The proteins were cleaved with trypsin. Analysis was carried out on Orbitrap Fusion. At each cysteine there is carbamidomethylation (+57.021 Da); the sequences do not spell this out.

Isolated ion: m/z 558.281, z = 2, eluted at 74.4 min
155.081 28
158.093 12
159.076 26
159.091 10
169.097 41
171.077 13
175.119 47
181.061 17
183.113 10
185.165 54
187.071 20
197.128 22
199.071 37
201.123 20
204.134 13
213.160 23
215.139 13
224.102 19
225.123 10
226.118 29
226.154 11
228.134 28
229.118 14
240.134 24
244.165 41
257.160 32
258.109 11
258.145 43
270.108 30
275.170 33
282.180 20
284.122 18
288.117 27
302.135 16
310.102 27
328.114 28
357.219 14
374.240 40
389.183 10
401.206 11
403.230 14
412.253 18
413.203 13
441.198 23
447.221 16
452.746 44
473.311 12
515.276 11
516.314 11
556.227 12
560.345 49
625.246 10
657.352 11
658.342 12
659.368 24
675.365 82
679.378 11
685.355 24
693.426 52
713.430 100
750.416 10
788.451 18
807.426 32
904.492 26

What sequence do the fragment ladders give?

A precursor at m/z 558.281 with charge 2+ means a neutral mass of 1114.547 Da.

y series, read from the C-terminus, starting from water plus a proton (19.018):
y2 275.170: +256.152 = possibly K + Q (order not shown)
y3 374.240: +99.070 = V
y4 473.311: +99.071 = V
y5 560.345: +87.034 = S
y6 675.365: +115.020 = D
y7 788.451: +113.086 = L/I
The gap from the last y ion to the whole peptide (MH+) is 327.10, which corresponds to an unresolved gap

The b series is read from the N-terminus and starts from a proton (1.007):
b 199.071: +198.064 = an unresolved gap
b 328.114: +129.043 = E
b 441.198: +113.084 = L/I
b 556.227: +115.029 = D

That gives (198.064 Da)ELDSVV(256.152 Da); these steps do not settle the rest. Any L could be I.

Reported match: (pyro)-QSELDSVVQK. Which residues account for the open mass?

(pyro)-QS weighs 198.064, for the gap of 198.064.
QK weighs 256.154, for the gap of 256.152.
Total: 1114.551 Da calculated, 1114.547 Da from the precursor.

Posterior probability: 0.99
Matched peaks:
a2	171.077
b2-H2O	181.061
b2	199.071
y2-H2O	257.160
y2-NH3	258.145
y2	275.170
internal DSV-H2O	284.122
internal DSV	302.135
b3-H2O	310.102
b3	328.114
y3-NH3	357.219
y3	374.240
internal DSVV	401.206
a4	413.203
b4	441.198
y4	473.311
b5	556.227
y5	560.345
b6-H2O	625.246
y6-H2O	657.352
y6-NH3	658.342
y6	675.365
y7	788.451